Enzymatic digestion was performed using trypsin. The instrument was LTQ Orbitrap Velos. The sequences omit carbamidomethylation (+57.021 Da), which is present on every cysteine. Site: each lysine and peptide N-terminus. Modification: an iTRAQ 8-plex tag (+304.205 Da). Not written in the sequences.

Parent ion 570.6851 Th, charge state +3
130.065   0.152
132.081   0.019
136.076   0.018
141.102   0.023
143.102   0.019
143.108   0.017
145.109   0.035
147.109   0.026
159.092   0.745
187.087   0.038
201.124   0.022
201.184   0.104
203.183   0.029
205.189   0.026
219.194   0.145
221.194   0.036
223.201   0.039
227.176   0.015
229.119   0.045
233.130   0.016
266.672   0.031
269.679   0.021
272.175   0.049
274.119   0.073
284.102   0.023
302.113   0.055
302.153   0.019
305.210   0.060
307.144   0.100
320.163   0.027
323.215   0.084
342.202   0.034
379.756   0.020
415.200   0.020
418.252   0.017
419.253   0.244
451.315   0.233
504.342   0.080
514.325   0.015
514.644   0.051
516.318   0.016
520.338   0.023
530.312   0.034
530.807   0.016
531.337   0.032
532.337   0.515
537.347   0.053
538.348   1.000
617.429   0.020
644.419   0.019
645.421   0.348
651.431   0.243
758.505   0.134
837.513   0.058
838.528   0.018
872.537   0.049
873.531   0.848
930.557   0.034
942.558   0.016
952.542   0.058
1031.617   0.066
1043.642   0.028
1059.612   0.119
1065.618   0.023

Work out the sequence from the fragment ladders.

Since the precursor at m/z 570.6851 has charge 3+, its neutral mass is 1709.033 Da.

Start at 19.018 (water plus a proton) and follow the y series from the C-terminus:
y1 451.315: +432.297 = K(+304.21)
y2 538.348: +87.033 = S
y3 651.431: +113.083 = L/I
y4 837.513: +186.082 = W
y5 952.542: +115.029 = D
y6 1065.618: +113.076 = L/I
Final y -> MH+: 644.42 = residues not identified by this step

The b series is read from the N-terminus and starts from a proton (1.007):
b1 419.253: +418.246 = N with the terminal +304.21
b2 532.337: +113.084 = L/I
b3 645.421: +113.084 = L/I
b4 758.505: +113.084 = L/I
b5 873.531: +115.026 = D
b6 1059.612: +186.081 = W
End of the b ladder to MH+ - H2O: 632.42 = residues not identified by this step

We match the spectrum to NILLDWLSK, calculated mass 1709.034 Da. These steps cannot tell L from I.

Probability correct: 0.99
Ions assigned:
m/z 159.092: immonium W
m/z 201.124: internal LS
m/z 227.176: internal IL
m/z 229.119: internal LD
m/z 269.679: y2(2+)
m/z 274.119: internal DW-CO
m/z 302.113: internal DW
m/z 305.210: tag ion
m/z 342.202: internal LLD
m/z 419.253: b1
m/z 451.315: y1
m/z 504.342: a2
m/z 514.325: b2-H2O
m/z 520.338: y2-H2O
m/z 532.337: b2
m/z 538.348: y2
m/z 617.429: a3
m/z 645.421: b3
m/z 651.431: y3
m/z 758.505: b4
m/z 837.513: y4
m/z 873.531: b5
m/z 952.542: y5
m/z 1031.617: a6
m/z 1059.612: b6
m/z 1065.618: y6